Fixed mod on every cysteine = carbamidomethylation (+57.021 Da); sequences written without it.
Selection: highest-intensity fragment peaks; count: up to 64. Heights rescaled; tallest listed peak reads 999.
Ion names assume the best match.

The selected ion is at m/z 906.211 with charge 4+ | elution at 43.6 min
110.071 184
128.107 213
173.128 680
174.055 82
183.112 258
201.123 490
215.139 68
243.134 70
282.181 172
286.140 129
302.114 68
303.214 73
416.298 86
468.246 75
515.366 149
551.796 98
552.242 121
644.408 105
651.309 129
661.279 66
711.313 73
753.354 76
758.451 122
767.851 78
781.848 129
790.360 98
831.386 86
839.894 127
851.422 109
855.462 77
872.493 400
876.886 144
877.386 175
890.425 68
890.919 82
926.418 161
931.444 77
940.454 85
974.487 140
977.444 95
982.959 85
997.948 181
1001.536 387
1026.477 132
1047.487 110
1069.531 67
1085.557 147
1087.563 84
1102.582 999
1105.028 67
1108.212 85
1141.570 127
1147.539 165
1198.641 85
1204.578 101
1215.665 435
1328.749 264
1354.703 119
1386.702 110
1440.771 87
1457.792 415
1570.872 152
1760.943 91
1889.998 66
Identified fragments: 303.214 (y2); 416.298 (y3); 515.366 (y4); 644.408 (y5); 758.451 (y6); 872.493 (y7); 1001.536 (y8); 1102.582 (y9); 551.796 (y9 2+); 1215.665 (y10); 1328.749 (y11); 1457.792 (y12); 1570.872 (y13); 1760.943 (y14); 1108.212 (y28 3+); 201.123 (b2); 851.422 (b8); 931.444 (b17 2+); 1026.477 (b18 2+); 1147.539 (b20 2+); 855.462 (y7-NH3); 1085.557 (y9-NH3); 1198.641 (y10-NH3); 1440.771 (y12-NH3); 183.112 (b2-H2O); 282.181 (b3-H2O); 468.246 (b5-H2O); 173.128 (a2); 215.139 (IT internal); 243.134 (IE internal); 286.140 (VGE internal); 110.071 (imm(H))
Possible sequences: {"VTVGEVEHPM[Oxidation]TEAHSIQW[Trp->Kynurenin]IELITENNEVLRK": 0.75, "VTVGEVEHPMTEAH[Oxidation]SIQW[Trp->Kynurenin]IELITENNEVLRK": 0.05}
Too few site-determining ions to place the modification firmly.

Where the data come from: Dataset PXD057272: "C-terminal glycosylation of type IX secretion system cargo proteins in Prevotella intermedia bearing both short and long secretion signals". The analysed material came from Prevotella intermedia ATCC 25611 = DSM 20706. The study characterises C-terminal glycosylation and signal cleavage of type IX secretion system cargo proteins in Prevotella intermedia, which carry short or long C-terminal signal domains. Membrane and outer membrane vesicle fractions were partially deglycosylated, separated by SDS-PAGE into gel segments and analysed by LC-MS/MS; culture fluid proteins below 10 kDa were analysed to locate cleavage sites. The sample: strain: ATCC 25611; medium: brain-heart infusion and tryptic soy broth with hemin, vitamin K and cysteine; time: 24 h growth. Protease for the digest: trypsin. MS instrument: Orbitrap Fusion Lumos.